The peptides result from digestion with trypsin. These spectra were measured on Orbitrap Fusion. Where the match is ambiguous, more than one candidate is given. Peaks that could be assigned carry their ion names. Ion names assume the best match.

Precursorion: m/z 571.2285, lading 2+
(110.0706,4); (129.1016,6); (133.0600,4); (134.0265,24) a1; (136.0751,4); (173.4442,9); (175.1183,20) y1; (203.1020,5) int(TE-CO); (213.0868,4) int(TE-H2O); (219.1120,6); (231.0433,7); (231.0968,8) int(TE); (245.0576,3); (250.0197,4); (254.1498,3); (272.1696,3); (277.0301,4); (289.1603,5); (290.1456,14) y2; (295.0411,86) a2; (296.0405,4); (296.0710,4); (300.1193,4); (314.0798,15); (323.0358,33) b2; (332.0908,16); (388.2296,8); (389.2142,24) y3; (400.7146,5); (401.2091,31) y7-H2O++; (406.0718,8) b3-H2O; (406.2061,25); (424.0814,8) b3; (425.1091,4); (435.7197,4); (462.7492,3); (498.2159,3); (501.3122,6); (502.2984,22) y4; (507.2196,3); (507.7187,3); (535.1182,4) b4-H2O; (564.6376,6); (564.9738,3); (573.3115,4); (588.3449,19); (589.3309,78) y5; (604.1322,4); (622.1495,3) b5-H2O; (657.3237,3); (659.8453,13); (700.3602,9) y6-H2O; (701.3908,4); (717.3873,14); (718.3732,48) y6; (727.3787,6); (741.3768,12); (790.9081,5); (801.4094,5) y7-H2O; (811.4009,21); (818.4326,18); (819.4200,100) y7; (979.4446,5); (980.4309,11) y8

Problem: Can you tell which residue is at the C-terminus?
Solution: Arginine [R].

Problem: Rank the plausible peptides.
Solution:
- C[Carboxymethyl]C[Carboxymethyl]TESLVN[Deamidated]R (prob. 98%)